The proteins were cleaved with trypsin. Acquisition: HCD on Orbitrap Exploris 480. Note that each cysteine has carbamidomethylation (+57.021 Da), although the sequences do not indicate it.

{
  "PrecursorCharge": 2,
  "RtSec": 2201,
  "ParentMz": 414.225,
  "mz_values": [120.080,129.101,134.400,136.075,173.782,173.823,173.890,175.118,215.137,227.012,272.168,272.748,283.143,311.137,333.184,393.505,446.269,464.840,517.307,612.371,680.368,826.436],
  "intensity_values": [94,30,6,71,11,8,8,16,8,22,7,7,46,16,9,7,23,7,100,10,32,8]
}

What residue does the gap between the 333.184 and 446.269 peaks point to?
With a residue mass of 113.084, leucine or isoleucine (L/I) matches the gap of 113.085.

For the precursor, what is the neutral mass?
826.435 Da, i.e. (m/z − 1.00728) × 2.

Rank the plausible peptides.
FYAISAR
Match probability: 99%
Lower-ranked matches: n/a

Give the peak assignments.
[(175.118, "y1"), (333.184, "y3"), (446.269, "y4"), (517.307, "y5"), (680.368, "y6"), (311.137, "b2"), (283.143, "a2"), (120.080, "immonium F"), (136.075, "immonium Y")]

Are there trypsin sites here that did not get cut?
None were missed.

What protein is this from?
Calreticulin-3 (CALR3, Q96L12), residues 74 to 80.